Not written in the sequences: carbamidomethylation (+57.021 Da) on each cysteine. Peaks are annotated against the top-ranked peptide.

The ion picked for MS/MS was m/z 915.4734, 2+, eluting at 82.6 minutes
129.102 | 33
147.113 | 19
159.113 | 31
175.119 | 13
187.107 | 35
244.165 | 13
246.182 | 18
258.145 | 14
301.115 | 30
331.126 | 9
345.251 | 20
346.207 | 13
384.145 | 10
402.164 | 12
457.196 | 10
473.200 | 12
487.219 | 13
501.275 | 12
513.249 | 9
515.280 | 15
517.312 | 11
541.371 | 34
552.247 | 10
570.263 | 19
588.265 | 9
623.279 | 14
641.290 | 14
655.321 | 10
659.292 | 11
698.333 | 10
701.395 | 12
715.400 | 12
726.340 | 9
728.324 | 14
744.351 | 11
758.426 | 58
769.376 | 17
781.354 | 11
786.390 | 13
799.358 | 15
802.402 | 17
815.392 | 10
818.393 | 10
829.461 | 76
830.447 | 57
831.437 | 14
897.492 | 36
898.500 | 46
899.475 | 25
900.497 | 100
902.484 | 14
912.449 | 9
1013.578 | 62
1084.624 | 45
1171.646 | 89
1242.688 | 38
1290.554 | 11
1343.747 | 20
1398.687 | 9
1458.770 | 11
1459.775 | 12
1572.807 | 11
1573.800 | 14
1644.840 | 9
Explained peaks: y1 +K 147.11 | y2 +V 246.18 | y3 +V 345.25 | y5 +PV 541.37 | y6 +C 701.40 | y7 +G 758.43 | y8 +A 829.46 | y9 +A 900.50 | y10 +L 1013.58 | y11 +A 1084.62 | y12 +S 1171.65 | y13 +A 1242.69 | y14 +T 1343.75 | y15 +D 1458.77 | y17 +GG 1572.81 | b2 +SV 187.11 | b3 +A 258.15 | b6 +GGD 487.22 | b7 +T 588.27 | b8 +A 659.29 | y1-H2O 129.10 | b7-H2O 570.26 | b8-H2O 641.29 | b9-H2O 728.32 | b10-H2O 799.36 | b11-H2O 912.45 | a2 159.11 | internal AGGD 301.12 | internal GGDT 331.13 | y15 M+1 1459.78 | y17 M+1 1573.80
Best candidate: SVAGGDTASALAAGCPVVVK - 0.99
Mods: only the fixed ones | Chemical formula: C77H132N22O27S | Theoretical neutral mass: 1828.9353 Da | Precursor mass error: -1.7 ppm | Cleavages seen: 16 of 19 | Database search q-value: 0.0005 | Cleavage: one end was not made by the enzyme

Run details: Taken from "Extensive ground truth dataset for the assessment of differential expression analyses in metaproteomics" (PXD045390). Digestion protease: trypsin. Acquisition details: instrument Orbitrap Exploris 480, fragmentation HCD.